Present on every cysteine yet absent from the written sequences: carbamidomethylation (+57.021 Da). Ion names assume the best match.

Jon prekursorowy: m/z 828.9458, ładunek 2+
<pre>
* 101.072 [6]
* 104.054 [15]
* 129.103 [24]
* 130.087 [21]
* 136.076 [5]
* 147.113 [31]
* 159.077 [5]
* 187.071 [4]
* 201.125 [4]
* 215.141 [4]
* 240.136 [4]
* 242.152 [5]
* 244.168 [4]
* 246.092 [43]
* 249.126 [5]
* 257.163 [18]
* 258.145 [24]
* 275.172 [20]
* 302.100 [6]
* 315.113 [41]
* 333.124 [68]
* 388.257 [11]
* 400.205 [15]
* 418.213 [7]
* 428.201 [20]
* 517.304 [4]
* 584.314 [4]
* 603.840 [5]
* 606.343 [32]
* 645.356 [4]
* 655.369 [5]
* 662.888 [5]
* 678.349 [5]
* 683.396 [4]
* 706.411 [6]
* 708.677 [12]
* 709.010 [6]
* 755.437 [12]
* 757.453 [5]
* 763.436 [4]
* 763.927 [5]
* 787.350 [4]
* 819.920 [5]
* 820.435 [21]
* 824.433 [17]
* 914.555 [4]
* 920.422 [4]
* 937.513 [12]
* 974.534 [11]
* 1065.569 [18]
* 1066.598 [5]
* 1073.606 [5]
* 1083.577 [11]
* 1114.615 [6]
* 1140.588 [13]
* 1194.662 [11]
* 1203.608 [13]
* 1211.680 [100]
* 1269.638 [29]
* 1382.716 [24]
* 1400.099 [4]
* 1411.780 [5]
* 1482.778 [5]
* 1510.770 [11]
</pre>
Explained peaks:
* 147.113 = y1 +K
* 275.172 = y2 +Q
* 388.257 = y3 +I
* 517.304 = y4 +E
* 645.356 = y5 +Q
* 914.555 = y7 +RI
* 1114.615 = y9 +AE
* 1211.680 = y10 +P
* 606.343 = y10++
* 662.888 = y11++ +L
* 1411.780 = y12 +S
* 706.411 = y12++
* 246.092 = b2 +MN
* 333.124 = b3 +S
* 1140.588 = b10
* 1269.638 = b11 +E
* 1382.716 = b12 +I
* 1510.770 = b13 +Q
* 129.103 = y1-H2O
* 130.087 = y1-NH3
* 257.163 = y2-H2O
* 258.145 = y2-NH3
* 1194.662 = y10-NH3
* 315.113 = b3-H2O
* 428.201 = b4-H2O
* 1482.778 = a13
* 820.435 = parent-NH3++
* 201.125 = SL internal
* 242.152 = IQ internal
* 101.072 = imm(Q)
* 104.054 = imm(M)
Matches:
1. MNSLPAERIQEIQK (secure)
Modified residues: none
Calculated monoisotopic mass: 1655.8665 Da
Precursor mass error: +6.4 ppm
Explained intensity: 73%
Bonds covered: 10 of 13
Protein: Glycylpeptide N-tetradecanoyltransferase 1 (NMT1, P30419)
Position in protein: 81-94
Order not fixed by the main ion series: M1-N2, A6-E7, R8-I9

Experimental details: The biological material was derived from Homo sapiens. Conditions of this sample: method: Q Exactive, LC-MS/MS. Digestion: trypsin. Fragmentation was carried out by HCD.